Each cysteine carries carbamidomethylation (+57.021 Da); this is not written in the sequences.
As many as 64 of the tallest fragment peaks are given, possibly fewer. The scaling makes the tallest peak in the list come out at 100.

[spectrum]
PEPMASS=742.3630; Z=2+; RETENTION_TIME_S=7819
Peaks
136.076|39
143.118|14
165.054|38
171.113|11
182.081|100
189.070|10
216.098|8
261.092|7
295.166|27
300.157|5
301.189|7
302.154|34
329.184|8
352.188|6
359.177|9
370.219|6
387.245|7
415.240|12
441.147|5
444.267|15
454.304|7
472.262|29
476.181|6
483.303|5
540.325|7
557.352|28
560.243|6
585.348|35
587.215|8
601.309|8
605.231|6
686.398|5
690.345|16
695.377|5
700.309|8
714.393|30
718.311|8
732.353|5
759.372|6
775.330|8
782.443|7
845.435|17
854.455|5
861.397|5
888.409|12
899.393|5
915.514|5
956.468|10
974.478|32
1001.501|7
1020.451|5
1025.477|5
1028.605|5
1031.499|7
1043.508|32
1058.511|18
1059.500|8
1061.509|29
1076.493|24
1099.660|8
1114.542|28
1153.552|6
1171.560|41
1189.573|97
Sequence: MGILGIEMESAGLY (99%)
Modifications: none; Chemical formula: C65H106N14O21S2; Monoisotopic mass: 1482.7098 Da; Mass error: +1.1 ppm; Explained intensity: 71%; Backbone bonds with an ion: 12 of 13; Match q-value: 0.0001; Residues the ladder does not order: M1-G2
Peaks accounted for: 182.081 [y1]; 295.166 [y2]; 352.188 [y3]; 899.393 [y8]; 189.070 [b2]; 302.154 [b3]; 415.240 [b4]; 472.262 [b5]; 585.348 [b6]; 714.393 [b7]; 845.435 [b8]; 974.478 [b9]; 1061.509 [b10]; 1189.573 [b12]; 956.468 [b9-H2O]; 1043.508 [b10-H2O]; 1114.542 [b11-H2O]; 1171.560 [b12-H2O]; 387.245 [a4]; 444.267 [a5]; 557.352 [a6]; 686.398 [a7]; 143.118 [internal-GI-CO]; 171.113 [internal-GI]; 216.098 [internal-SAG]; 261.092 [internal-EM]; 300.157 [internal-GIE]; 329.184 [internal-SAGL]; 136.076 [imm. Y]

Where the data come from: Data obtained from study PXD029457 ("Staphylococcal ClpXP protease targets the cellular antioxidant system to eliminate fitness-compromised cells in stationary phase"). The sample comes from Staphylococcus aureus. Digestion protease: trypsin. The instrument was Orbitrap Fusion Lumos.